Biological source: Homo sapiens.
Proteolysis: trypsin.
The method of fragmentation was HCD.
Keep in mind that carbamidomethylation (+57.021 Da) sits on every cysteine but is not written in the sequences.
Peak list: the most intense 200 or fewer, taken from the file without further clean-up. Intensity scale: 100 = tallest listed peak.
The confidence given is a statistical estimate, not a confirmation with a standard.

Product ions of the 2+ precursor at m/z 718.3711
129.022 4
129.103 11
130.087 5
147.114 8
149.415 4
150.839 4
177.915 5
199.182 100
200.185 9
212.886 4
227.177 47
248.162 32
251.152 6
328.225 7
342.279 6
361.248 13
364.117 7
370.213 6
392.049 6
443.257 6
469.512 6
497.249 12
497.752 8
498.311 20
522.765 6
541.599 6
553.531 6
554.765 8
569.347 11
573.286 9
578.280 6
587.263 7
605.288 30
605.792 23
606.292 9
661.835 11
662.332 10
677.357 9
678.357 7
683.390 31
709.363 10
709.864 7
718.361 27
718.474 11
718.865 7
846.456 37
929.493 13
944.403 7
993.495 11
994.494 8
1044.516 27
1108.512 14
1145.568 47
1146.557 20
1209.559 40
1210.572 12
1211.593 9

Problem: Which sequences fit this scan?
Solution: LLTDM(+15.99)YNAHLTK
How sure: 99%

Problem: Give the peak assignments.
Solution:
y1 147.114
y2 248.162
y3 361.248
y4 498.311
y5 569.347
y6 683.390
y7 846.456
y8 993.495
y8++ 497.249
y9 1108.512
y9++ 554.765
y10 1209.559
y10++ 605.288
y11++ 661.835
b2 227.177
b3 328.225
b4 443.257
y1-H2O 129.103
y1-NH3 130.087
y8-CH4SO 929.493
y9-CH4SO 1044.516
y9-CH4SO++ 522.765
y10-CH4SO 1145.568
y10-CH4SO++ 573.286
a2 199.182
p-H2O++ 709.363
internal HL 251.152
a2 M+1 200.185
y8++ M+1 497.752
y10++ M+1 605.792
y10++ M+2 606.292
y11++ M+1 662.332
p-H2O++ M+1 709.864
y8 M+1 994.494
y10 M+1 1210.572

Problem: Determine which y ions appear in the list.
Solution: y1, y2, y3, y4, y5, y6, y7, y8, y9, y10 and y11.